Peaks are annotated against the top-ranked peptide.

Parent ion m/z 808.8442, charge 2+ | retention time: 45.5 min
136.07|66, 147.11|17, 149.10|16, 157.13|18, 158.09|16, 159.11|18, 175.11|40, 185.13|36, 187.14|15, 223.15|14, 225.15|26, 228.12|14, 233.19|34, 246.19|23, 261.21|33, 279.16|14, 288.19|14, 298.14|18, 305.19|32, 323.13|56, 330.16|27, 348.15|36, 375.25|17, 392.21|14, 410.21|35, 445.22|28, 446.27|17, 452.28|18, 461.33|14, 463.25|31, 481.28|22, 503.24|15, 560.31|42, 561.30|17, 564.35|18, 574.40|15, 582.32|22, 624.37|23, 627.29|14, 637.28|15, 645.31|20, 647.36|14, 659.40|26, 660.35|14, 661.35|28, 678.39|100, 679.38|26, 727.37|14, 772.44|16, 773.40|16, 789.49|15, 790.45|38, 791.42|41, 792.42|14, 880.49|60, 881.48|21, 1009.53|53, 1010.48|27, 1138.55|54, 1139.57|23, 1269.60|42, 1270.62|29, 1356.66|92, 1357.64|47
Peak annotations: 157.13 is y1-H2O+ | 175.11 is y1+ | 233.19 is a2+ | 261.21 is b2+ | 330.16 is b3-H2O+ | 348.15 is b3+ | 452.28 is y3+ | 461.33 is b4-H2O+ | 564.35 is y4-NH3+ | 661.35 is y5-NH3+ | 678.39 is y5+ | 679.38 is y5+ isotope | 727.37 is y12++ | 790.45 is b7-H2O+ | 880.49 is y7+ | 881.48 is y7+ isotope | 1009.53 is y8+ | 1010.48 is y8+ isotope | 1138.55 is y9+ | 1139.57 is y9+ isotope | 1269.60 is y10+ | 1270.62 is y10+ isotope | 1356.66 is y11+ | 1357.64 is y11+ isotope
Peptide call: YPSMEEAMPENYR 99%
Modified residues: none
Calculated monoisotopic mass: 1615.6647 Da
Error: +5.7 ppm
Backbone bonds with an ion: 9 of 12
Protein match: Pyruvate, phosphate dikinase (Tb11.02.4150, Q385E1)
Residues: 319-331
Observed mass: 1615.674 Da
Order not fixed by the main ion series: A7-M8, P9-E10, N11-Y12

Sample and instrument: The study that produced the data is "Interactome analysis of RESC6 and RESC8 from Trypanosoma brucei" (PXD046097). Sample: Trypanosoma brucei. Sample details: strain: procyclic form 29-13; material: mitochondrial extract; extract: streptavidin pulldown of biotinylated proteins; genotype: parental (no TurboID). Digest: trypsin. Instrument = Orbitrap Fusion Lumos; fragmentation = HCD. MS2 resolution: low (0.5 m/z tolerance).